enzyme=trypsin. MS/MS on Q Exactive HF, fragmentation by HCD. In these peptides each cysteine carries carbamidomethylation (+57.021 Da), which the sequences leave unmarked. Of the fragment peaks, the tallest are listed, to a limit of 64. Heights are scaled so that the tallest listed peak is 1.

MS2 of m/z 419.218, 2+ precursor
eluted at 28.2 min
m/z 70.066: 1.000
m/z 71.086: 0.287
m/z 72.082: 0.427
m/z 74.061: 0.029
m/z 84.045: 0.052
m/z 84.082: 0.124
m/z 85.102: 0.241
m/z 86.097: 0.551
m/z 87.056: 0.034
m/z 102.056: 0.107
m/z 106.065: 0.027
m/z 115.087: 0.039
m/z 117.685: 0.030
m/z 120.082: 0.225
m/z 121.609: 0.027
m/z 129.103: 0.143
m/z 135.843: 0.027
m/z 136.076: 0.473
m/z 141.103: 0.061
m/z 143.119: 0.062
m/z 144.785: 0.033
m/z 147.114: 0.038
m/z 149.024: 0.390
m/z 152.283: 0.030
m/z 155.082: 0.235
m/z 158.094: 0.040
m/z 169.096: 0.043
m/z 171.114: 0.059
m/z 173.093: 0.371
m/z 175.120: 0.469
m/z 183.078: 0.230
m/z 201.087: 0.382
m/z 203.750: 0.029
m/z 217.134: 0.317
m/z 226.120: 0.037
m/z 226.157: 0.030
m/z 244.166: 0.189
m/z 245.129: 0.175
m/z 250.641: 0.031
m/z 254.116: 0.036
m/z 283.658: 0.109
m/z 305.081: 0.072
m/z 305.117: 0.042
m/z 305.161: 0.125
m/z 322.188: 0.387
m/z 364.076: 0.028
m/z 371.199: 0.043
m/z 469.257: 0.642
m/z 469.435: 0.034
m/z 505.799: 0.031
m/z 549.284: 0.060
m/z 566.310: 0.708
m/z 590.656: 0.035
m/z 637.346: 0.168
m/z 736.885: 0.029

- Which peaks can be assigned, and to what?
  175.120,y(1) +R
322.188,y(2) +F
469.257,y(3) +F
566.310,y(4) +P
283.658,y(4)++
637.346,y(5) +A
201.087,b(2) +EA
158.094,y(1)-NH3
305.161,y(2)-NH3
549.284,y(4)-NH3
183.078,b(2)-H2O
254.116,b(3)-H2O
102.056,a(1)
173.093,a(2)
141.103,internal AP-CO
169.096,internal AP
217.134,internal PF-CO
245.129,internal PF
70.066,imm P
84.045,imm E-H2O
120.082,imm F

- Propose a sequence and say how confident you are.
  EAAPFFR
How sure: 99%
Next best: none

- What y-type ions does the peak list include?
  y1, y2, y3, y4 and y5.

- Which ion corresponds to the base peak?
  The peak at m/z 70.066 is imm P: the immonium ion of proline.

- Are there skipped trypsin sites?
  None.

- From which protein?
  3-oxoacyl-[acyl-carrier-protein] reductase (SMACR_08576, A0A8S8ZXY4), residues 140 to 146.